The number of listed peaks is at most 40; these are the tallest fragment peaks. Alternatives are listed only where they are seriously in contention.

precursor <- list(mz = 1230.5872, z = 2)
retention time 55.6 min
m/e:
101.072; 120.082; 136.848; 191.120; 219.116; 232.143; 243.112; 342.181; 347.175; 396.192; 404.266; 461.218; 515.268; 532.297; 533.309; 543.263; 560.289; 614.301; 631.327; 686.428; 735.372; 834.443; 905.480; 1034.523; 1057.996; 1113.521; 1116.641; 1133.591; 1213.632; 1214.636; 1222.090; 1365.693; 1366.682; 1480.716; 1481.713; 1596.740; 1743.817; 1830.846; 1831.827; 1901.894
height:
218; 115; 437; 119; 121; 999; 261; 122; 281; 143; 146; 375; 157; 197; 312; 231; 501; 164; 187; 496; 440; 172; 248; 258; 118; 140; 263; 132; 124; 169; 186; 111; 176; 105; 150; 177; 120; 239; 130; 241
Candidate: AFQNVASFDDTMVEAVSDETRK (confident)
Chemical formula: C104H162N28O39S; Calculated mass: 2459.1275 Da; Precursor error: +13.2 ppm; Share of listed intensity explained: 54%; Bond coverage: 14 of 21; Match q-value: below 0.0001; Protein match: Universal stress protein (KII88_08655, A0AB35G1F1); Position in protein: 48-69; Protein's organism: Leuconostoc gelidum; Stretches of unproven order: A1-F2, S7-D9, T11-M12, S17-D18, T20-K22
Peak labels: imm. Q 101.072, imm. F 120.082, a2 191.120, b2 219.116, internal-QN 243.112, internal-QNV 342.181, b3 347.175, y3 404.266, b4 461.218, a5 532.297, y4 533.309, b5-NH3 543.263, b5 560.289, b6-NH3 614.301, b6 631.327, y6 735.372, y7 834.443, y8 905.480, y9 1034.523, y10 1133.591, y12 1365.693, y13 1480.716, y13 M+1 1481.713

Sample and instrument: Experimental condition: material: bacterial cells; medium: meat simulation medium; time: exponential growth phase. Protease for the digest: trypsin. The mass spectrometer used was Q Exactive HF-X, with HCD as the fragmentation method.